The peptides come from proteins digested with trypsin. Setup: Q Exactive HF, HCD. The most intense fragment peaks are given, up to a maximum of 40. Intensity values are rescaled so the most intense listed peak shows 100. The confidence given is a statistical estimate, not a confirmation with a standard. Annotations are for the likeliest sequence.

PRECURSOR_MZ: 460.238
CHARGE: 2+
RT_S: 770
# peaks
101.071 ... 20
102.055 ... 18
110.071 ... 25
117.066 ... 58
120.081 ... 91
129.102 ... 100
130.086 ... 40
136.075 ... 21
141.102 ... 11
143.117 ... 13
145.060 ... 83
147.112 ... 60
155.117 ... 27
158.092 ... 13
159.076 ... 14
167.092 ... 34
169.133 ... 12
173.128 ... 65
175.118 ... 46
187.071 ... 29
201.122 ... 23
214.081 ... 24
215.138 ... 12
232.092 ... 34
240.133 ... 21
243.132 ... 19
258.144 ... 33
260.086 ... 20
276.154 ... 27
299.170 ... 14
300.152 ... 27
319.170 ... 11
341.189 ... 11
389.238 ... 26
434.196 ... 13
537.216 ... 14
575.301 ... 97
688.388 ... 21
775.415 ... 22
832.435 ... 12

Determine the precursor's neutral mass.
First m/z − 1.00728, then × 2: 918.461 Da.

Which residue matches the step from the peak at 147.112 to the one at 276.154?
With a residue mass of 129.043, glutamate (E) matches the gap of 129.042.

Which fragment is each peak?
y1 (147.11), y2 (276.15), y3 (389.24), y5 (575.30), y6 (688.39), y7 (775.42), y8 (832.44), b2 (145.06), b3 (232.09), y1-H2O (129.10), y1-NH3 (130.09), y2-H2O (258.14), b3-H2O (214.08), a2 (117.07), int GE-CO (159.08), int SL-CO (173.13), int GE (187.07), int SL (201.12), int EL-CO (215.14), int EL (243.13), int LGE (300.15), imm. E (102.06)

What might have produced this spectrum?
SGSLGELEK [99%]

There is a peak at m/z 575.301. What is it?
What appears at m/z 575.301 is y5, namely the last 5 residues (GELEK), charge 1+.

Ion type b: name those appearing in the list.
b2 and b3.

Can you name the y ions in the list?
y1, y2, y3, y5, y6, y7 and y8.

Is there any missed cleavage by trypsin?
No.